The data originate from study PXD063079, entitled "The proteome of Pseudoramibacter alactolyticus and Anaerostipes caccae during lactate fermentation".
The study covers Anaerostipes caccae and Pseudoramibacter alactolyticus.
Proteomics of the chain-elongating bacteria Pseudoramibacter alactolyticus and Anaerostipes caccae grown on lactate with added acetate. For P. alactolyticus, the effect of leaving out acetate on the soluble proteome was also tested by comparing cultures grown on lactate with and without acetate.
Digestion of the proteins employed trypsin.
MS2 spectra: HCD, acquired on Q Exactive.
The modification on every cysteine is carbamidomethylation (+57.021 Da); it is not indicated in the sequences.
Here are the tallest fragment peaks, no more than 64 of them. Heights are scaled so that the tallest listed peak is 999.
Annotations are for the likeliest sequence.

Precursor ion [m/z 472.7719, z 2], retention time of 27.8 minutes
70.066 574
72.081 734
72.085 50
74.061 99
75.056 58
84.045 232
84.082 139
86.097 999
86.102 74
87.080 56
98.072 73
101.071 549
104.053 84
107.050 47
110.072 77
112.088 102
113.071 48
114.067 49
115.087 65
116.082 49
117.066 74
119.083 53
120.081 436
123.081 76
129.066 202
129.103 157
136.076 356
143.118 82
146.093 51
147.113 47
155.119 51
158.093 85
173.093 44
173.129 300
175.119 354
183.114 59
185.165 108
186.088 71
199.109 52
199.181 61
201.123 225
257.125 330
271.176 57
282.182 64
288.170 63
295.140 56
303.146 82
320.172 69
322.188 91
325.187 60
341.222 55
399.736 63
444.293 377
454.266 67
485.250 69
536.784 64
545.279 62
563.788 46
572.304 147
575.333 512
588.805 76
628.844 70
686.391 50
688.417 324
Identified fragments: imm(V) = 72.081, imm(Q-NH3) = 84.045, imm(L/I) = 86.097, a2 = 101.071, imm(M) = 104.053, imm(R-NH3) = 112.088, b2 = 129.066, y1-NH3 = 158.093, y1 = 175.119, int GQ = 186.088, b3 = 257.125, y2-NH3 = 271.176, y5²⁺ = 288.170, y4 = 444.293, y5 = 575.333, y6 = 688.417
Peptide: AGQLMGVLR
ID confidence: 99%
Modifications: none
Chemical formula: C40H73N13O11S
Precursor mass error: +2.0 ppm
Explained intensity: 51%
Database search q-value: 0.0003
Species: Anaerostipes caccae
Precursor neutral mass: 943.529 Da